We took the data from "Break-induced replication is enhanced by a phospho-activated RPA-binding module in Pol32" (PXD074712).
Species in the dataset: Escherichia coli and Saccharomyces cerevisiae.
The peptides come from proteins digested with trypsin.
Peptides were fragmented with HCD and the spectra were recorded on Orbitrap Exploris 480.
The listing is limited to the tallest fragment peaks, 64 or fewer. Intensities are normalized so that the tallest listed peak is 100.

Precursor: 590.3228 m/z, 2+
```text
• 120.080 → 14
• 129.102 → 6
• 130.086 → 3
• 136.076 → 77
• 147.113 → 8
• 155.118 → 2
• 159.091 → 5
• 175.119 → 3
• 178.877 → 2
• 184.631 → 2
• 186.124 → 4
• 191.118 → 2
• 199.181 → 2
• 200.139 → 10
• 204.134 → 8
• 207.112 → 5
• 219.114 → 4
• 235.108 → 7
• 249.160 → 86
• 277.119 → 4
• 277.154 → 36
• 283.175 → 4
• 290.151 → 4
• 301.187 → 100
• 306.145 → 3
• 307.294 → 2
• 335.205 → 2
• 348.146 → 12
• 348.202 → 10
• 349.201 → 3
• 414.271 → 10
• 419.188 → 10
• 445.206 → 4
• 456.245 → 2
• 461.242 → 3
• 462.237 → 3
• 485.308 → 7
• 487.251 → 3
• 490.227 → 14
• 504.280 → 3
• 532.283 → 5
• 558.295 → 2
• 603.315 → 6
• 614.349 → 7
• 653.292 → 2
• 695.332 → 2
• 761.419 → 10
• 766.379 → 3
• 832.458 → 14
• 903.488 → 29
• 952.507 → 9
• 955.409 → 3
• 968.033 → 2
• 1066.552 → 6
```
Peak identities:
147.113: y1 +K
204.134: y2 +G
301.187: y3 +P
414.271: y4 +L
485.308: y5 +A
614.349: y6 +E
761.419: y7 +F
832.458: y8 +A
903.488: y9 +A
1066.552: y10 +Y
277.154: b2 +LY
695.332: b6
766.379: b7 +A
129.102: y1-18
130.086: y1-17
186.124: y2-18
283.175: y3-18
249.160: a2
191.118: internal-AF-28
207.112: internal-YA-28
219.114: internal-AF
235.108: internal-YA
277.119: internal-FE
290.151: internal-AAF
306.145: internal-YAA
461.242: internal-FEAL
120.080: immonium F
136.076: immonium Y
Best match: LYAAFEALPGK [0.99]
Modified residues: none
Molecular formula: C57H86N12O15
Calculated monoisotopic mass: 1178.6336 Da
Cleavages seen: 10 of 10
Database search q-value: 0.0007
Protein match: Adenylate cyclase (cyaA, Q8XAP1)
Species: Escherichia coli
Order not shown by the fragments: none